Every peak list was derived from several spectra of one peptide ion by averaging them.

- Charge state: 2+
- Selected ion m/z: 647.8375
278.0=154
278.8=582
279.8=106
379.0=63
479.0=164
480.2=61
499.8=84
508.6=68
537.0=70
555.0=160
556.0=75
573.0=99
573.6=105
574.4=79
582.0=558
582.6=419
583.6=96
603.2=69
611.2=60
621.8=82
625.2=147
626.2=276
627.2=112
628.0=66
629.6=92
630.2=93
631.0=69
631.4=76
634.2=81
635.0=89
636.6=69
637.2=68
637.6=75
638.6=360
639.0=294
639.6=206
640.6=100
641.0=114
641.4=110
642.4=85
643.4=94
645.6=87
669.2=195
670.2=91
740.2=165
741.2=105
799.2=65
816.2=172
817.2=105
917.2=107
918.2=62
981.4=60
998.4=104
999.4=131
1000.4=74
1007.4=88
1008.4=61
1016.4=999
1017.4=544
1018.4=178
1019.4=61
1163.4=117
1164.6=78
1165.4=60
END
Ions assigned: [(278.8, "y2"), (479.0, "y4"), (626.2, "y5"), (740.2, "y6"), (1007.4, "y9"), (555.0, "b6"), (669.2, "b7"), (816.2, "b8"), (917.2, "b9"), (1016.4, "b10"), (1163.4, "b11"), (537.0, "b6-18"), (799.2, "b8-17"), (998.4, "b10-18"), (999.4, "b10-17"), (638.6, "parent-18^2"), (556.0, "b6 13C"), (627.2, "y5 13C"), (670.2, "b7 13C"), (817.2, "b8 13C"), (918.2, "b9 13C"), (1000.4, "b10-17 13C"), (1008.4, "y9 13C"), (1017.4, "b10 13C"), (1164.6, "b11 13C")]
Call: EASGPINFTVFL, probability 99%
Mods: none
Formula: C61H91N13O18
Theoretical neutral mass: 1293.6605 Da
Matched intensity: 52%
Residues the ladder does not order: E1-S3, G4-I6

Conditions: The sample is from Danio rerio. Fragmentation: CID. The fragment scans are low resolution (about ±0.5 m/z).